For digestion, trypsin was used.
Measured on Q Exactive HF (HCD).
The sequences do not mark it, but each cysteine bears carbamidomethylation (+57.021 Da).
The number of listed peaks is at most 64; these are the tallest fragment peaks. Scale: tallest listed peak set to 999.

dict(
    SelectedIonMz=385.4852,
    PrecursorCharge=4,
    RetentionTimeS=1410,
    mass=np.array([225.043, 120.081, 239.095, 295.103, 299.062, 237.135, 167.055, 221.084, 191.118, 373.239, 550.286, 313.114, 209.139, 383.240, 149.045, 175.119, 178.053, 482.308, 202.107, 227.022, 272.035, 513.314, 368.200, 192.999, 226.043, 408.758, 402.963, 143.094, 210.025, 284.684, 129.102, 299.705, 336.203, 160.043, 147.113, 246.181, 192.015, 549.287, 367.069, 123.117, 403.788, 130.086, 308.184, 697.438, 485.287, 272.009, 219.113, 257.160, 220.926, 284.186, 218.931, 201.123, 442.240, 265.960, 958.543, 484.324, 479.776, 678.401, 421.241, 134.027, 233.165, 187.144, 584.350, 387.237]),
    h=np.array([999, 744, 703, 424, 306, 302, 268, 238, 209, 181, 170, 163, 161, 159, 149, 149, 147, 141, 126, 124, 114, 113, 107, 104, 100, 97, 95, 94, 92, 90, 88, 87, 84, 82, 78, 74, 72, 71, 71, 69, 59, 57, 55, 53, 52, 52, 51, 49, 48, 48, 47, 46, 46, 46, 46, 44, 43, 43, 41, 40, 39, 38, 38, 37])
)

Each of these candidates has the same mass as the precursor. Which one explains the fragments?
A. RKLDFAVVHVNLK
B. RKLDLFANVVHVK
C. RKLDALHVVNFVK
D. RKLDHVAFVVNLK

RKLDLFANVVHVK (B). Matches (b and y ions) = 3 for A, 9 for B, 6 for C and 3 for D.

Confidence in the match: 99%
Peak labels: {"y1": 147.113, "y2": 246.181, "y3": 383.240, "y4": 482.308, "b4": 513.314, "b4++": 257.160, "b6++": 387.237, "b8": 958.543, "b8++": 479.776, "y1-H2O": 129.102, "y1-NH3": 130.086, "Imm-F": 120.081}